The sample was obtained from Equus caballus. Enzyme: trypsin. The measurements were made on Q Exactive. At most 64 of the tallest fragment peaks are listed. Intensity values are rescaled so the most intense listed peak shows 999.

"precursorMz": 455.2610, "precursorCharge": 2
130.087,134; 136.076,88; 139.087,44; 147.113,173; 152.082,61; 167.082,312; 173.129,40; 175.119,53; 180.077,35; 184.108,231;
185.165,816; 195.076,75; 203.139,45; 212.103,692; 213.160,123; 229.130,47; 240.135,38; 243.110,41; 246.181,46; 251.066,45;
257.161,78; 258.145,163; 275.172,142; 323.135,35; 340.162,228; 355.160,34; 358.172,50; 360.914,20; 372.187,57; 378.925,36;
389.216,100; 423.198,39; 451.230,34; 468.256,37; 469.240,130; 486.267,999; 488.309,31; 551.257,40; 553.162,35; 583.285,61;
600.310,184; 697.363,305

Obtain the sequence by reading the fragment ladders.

At charge 2+, a precursor m/z of 455.2610 gives a neutral mass of 908.507 Da.

Reading the y ions from the C-terminus, with water plus a proton (19.018) as the start:
y1 147.113: +128.095 = K
y2 275.172: +128.059 = Q
y3 389.216: +114.044 = N
y4 486.267: +97.051 = P
y5 600.310: +114.043 = N
y6 697.363: +97.053 = P
From the last y ion to the intact peptide (MH+): 212.15 = tentatively L/I + V, order unknown

Reading, N- to C-terminus: {212.15}PNPNQK (unresolved stretches are given as masses).

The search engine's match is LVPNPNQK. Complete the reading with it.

LV weighs 212.152, for the gap of 212.15.
Calculated mass 908.508 Da; observed 908.507 Da.

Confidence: 99%
Identified fragments: y4+ (486.267) | a2+ (185.165) | int(PN) (212.103) | y6+ (697.363) | int(PN-CO) (184.108) | int(PNQ) (340.162) | y5+ (600.310) | y1+ (147.113) | y2-NH3+ (258.145) | y2+ (275.172) | y1-NH3+ (130.087) | y4-NH3+ (469.240) | b2+ (213.160) | y3+ (389.216) | y2-H2O+ (257.161) | y5-NH3+ (583.285) | y3-NH3+ (372.187) | int(NQ) (243.110) | int(PNPNQ) (551.257) | int(PNPN) (423.198) | y4-H2O+ (468.256)